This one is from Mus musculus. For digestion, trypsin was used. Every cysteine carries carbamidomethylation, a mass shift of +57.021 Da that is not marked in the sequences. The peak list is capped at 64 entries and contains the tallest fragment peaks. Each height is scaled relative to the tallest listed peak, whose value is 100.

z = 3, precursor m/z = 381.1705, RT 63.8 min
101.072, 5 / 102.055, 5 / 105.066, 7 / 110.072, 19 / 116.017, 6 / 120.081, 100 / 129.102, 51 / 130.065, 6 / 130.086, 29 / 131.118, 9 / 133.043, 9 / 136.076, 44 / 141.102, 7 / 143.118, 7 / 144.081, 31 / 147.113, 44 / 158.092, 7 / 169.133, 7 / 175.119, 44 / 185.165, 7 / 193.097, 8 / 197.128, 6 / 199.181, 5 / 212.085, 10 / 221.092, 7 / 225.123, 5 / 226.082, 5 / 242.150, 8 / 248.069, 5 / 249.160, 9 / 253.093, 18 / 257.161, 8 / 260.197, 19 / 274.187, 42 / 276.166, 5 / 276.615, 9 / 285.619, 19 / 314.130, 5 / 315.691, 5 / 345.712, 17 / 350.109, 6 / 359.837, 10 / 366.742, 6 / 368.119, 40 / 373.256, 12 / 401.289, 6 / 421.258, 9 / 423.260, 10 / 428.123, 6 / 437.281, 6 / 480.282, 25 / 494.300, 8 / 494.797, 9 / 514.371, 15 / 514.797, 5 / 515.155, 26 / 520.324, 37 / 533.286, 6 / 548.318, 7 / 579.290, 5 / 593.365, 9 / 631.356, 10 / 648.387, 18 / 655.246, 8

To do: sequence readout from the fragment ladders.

Precursor (3+) at m/z 381.1705: neutral mass 1140.490 Da.

y ladder (C-terminus first), start = water + proton (19.018):
y1 147.113: +128.095 = K
y2 260.197: +113.084 = L/I
y3 423.260: +163.063 = Y
y4 480.282: +57.022 = G
The last y ion falls 661.21 short of MH+, which corresponds to an unresolved gap

b series from the N-terminal end, starting value H+ (1.007):
b2 253.093: +252.086 = a gap consistent with D + H
b3 368.119: +115.026 = D
b4 515.155: +147.036 = M(+15.99)

b 515.155 plus y 480.282 differs from the neutral mass plus two protons by 147.07 = F

Sequence with mass gaps: <252.086>DM[Oxidation]FGYLK. Mass does not tell L from I, so L stands for either.

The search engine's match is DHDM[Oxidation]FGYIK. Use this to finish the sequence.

The gap of 252.086 is DH, calculated 252.086.
The whole peptide comes to 1140.491 Da, against 1140.490 measured.

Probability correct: 0.99
Labelled peaks: 110.072 -> imm H, 120.081 -> imm F, 129.102 -> y1-H2O, 130.086 -> y1-NH3, 136.076 -> imm Y, 147.113 -> y1, 253.093 -> b2, 260.197 -> y2, 350.109 -> b3-H2O, 359.837 -> prec-CH4SO 3+, 368.119 -> b3, 423.260 -> y3, 480.282 -> y4, 515.155 -> b4, 655.246 -> b6-CH4SO